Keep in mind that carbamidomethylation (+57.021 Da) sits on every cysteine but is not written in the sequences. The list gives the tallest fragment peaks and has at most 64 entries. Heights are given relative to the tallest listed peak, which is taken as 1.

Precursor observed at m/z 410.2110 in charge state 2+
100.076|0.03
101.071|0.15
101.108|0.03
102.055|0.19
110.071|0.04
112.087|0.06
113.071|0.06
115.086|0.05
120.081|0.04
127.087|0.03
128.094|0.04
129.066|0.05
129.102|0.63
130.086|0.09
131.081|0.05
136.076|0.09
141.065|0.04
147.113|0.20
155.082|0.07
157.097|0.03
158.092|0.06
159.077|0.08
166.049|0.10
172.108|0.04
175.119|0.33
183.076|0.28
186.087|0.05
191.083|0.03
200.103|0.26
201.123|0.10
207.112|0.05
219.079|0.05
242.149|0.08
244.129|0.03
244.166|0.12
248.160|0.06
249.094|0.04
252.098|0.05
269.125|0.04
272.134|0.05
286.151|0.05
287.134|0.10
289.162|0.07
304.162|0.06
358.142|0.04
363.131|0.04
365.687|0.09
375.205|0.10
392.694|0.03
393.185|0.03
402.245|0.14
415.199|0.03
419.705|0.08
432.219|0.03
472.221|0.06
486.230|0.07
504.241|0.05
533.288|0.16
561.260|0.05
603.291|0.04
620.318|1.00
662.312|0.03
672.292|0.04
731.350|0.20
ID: AQSMLNR
Estimated confidence: 99%
Modifications: none
Calculated monoisotopic mass: 818.4069 Da
Intensity explained: 48%
Bond coverage: 5 of 6
Organism: Marchantia polymorpha
Order not shown by the fragments: A1-Q2
Fragment ions: 175.12 y1 +R | 289.16 y2 +N | 402.25 y3 +L | 533.29 y4 +M | 620.32 y5 +S | 200.10 b2 +AQ | 287.13 b3 +S | 158.09 y1-NH3 | 272.13 y2-NH3 | 603.29 y5-NH3 | 731.35 y6-NH3 | 365.69 y6-H2O++ | 183.08 b2-NH3 | 269.13 b3-H2O | 172.11 a2 | 191.08 SM-CO internal | 219.08 SM internal | 101.07 Imm-Q | 112.09 Imm-R-NH3

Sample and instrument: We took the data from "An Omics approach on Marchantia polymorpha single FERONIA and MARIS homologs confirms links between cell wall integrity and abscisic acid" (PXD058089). Derived from Marchantia polymorpha. Recorded for this sample: run type: fraction series; material: thallus with rhizoids; pooled conditions: Tak-1, Tak-2, Mpfer-1, Mpmri-1; extract: strong cation exchange fractionation; fraction: SCX fraction 7. The proteins were cleaved with trypsin. Instrument: Q Exactive Plus (fragmentation by HCD).